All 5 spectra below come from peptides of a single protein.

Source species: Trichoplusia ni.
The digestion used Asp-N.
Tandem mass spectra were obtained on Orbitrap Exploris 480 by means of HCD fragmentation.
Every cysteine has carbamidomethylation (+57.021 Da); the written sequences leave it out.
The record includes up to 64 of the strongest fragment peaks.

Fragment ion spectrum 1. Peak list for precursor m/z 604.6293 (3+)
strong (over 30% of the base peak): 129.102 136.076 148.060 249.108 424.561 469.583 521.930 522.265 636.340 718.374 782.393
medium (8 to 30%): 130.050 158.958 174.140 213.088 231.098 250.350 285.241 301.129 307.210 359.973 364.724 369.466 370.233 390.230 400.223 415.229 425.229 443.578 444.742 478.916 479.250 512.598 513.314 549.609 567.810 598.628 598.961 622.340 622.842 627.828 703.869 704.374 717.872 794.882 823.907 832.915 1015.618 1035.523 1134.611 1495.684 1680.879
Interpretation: DRIKSKCFVHYETE 99%
What each peak is: 130.05 is y1-H2O, 136.08 is Y immonium, 148.06 is y1, 231.10 is y2-H2O, 249.11 is y2, 301.13 is int(HY), 364.72 is b6^2, 444.74 is b7^2, 513.31 is b4, 567.81 is b9^2, 598.63 is prec-H2O^3, 598.96 is prec-NH3^3, 627.83 is b10-NH3^2, 636.34 is b10^2, 717.87 is b11^2, 782.39 is b12^2, 823.91 is b13-H2O^2, 832.92 is b13^2, 1134.61 is b9

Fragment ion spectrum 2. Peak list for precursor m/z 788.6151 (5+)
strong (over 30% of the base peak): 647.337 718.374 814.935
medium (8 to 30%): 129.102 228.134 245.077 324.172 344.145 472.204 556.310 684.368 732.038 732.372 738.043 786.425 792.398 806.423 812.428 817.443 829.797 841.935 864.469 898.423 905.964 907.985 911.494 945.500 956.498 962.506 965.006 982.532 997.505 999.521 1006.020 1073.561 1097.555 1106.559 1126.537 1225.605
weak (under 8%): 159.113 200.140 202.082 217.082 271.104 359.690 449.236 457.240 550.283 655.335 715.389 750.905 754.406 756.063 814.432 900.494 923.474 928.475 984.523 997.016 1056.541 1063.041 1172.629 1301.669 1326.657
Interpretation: DEVQPKNSVEVTKEVQLSNSVGAAKEVQQVAPTNTSK 99%
What each peak is: 129.10 is y1-H2O, 200.14 is int(AK), 202.08 is int(NS), 217.08 is a2, 228.13 is int(VQ), 245.08 is b2, 324.17 is y6^2, 344.15 is b3, 359.69 is y7^2, 449.24 is y4, 472.20 is b4, 550.28 is y5, 647.34 is y6, 715.39 is y13^2, 718.37 is y7, 738.04 is b20^3, 750.91 is y14^2, 786.43 is y15^2, 792.40 is b14^2, 806.42 is y16-NH3^2, 814.94 is y16^2, 817.44 is y8, 841.94 is b15^2, 864.47 is y17^2, 898.42 is b8, 905.96 is b16^2, 907.99 is y18^2, 928.48 is y9-NH3, 945.50 is y9, 956.50 is y19-NH3^2, 962.51 is b17^2, 965.01 is y19^2, 997.02 is b18-H2O^2, 999.52 is y20-H2O^2, 1006.02 is b18^2, 1056.54 is y10-NH3, 1063.04 is b19^2, 1073.56 is y10, 1097.56 is b20-H2O^2, 1106.56 is b20^2, 1126.54 is b10, 1172.63 is y11, 1225.61 is b11, 1301.67 is y12, 1326.66 is b12

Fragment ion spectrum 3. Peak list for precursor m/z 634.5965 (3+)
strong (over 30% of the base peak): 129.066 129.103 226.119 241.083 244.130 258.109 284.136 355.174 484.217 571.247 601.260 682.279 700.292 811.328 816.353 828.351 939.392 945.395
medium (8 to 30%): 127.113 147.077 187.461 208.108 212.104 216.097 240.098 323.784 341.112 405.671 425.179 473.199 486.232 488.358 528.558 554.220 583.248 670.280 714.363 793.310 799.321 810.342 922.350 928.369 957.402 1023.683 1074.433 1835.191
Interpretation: DKNQDSQEEQESEAHQ 99%
What each peak is: 129.07 is y1-H2O, 147.08 is y1, 216.10 is int(SQ), 226.12 is b2-H2O, 240.10 is int(QE-H2O), 244.13 is b2, 258.11 is int(QE), 284.14 is y2, 355.17 is y3, 405.67 is y7-H2O^2, 425.18 is int(SEAH), 473.20 is b8^2, 484.22 is y4, 486.23 is b4, 554.22 is y5-NH3, 571.25 is y5, 583.25 is b5-H2O, 601.26 is b5, 670.28 is b6-H2O, 682.28 is y6-H2O, 700.29 is y6, 799.32 is b7-NH3, 810.34 is y7-H2O, 811.33 is y7-NH3, 816.35 is b7, 828.35 is y7, 928.37 is b8-NH3, 939.39 is y8-H2O, 945.40 is b8, 957.40 is y8, 1074.43 is b9

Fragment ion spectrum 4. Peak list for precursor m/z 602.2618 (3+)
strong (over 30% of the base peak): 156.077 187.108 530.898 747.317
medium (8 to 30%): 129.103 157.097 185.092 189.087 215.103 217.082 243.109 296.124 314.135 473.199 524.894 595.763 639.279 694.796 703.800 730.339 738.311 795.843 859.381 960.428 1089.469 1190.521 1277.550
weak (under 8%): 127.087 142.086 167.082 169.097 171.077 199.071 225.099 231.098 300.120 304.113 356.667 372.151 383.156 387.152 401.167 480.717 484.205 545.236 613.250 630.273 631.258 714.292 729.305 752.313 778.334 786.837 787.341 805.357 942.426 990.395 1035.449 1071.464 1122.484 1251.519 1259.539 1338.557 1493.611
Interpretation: DVPSESTETEEKTESH 99%
What each peak is: 156.08 is y1, 157.10 is int(PS-CO), 167.08 is int(PS-H2O), 171.08 is int(ST-H2O), 185.09 is int(PS), 187.11 is a2, 189.09 is int(ST), 199.07 is int(SE-H2O), 215.10 is b2, 217.08 is int(SE), 225.10 is y2-H2O, 231.10 is int(TE), 243.11 is y2, 296.12 is int(PSE-H2O), 304.11 is int(SES), 314.14 is int(PSE), 356.67 is y6-H2O^2, 372.15 is y3, 401.17 is int(PSES), 473.20 is y4, 480.72 is y8^2, 530.90 is y14^3, 545.24 is y9^2, 595.76 is y10^2, 630.27 is y11-H2O^2, 631.26 is int(PSESTE), 639.28 is y11^2, 694.80 is y12-H2O^2, 703.80 is y12^2, 730.34 is y6, 738.31 is y13-H2O^2, 747.32 is y13^2, 786.84 is y14-H2O^2, 787.34 is y14-H2O^2 iso1, 795.84 is y14^2, 859.38 is y7, 942.43 is y8-H2O, 960.43 is y8, 1071.46 is y9-H2O, 1089.47 is y9, 1190.52 is y10, 1259.54 is y11-H2O, 1277.55 is y11

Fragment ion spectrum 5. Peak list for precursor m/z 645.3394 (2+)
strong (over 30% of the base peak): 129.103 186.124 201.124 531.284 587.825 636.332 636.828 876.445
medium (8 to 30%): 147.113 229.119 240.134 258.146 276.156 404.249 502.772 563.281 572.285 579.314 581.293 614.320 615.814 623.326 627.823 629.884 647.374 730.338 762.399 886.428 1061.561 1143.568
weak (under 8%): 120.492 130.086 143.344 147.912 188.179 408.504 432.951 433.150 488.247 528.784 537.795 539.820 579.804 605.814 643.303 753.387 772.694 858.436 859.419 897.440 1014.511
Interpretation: DLGKNDKDKEK 99%
What each peak is: 129.10 is y1-H2O, 130.09 is y1-NH3, 147.11 is y1, 186.12 is int(GK), 201.12 is a2, 229.12 is b2, 258.15 is a3, 276.16 is y2, 404.25 is y3, 502.77 is y8^2, 531.28 is y9^2, 563.28 is b10-H2O^2, 572.29 is b10^2, 579.31 is y10-NH3^2, 587.83 is y10^2, 636.33 is prec-H2O^2, 636.83 is prec-NH3^2, 643.30 is b6, 647.37 is y5, 753.39 is b7-H2O, 762.40 is y6, 858.44 is y7-H2O, 859.42 is y7-NH3, 876.45 is y7, 886.43 is b8, 1061.56 is y9, 1143.57 is b10

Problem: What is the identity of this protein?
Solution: Venom dipeptidyl peptidase 4 (LOC113501552, A0A7E5WD01).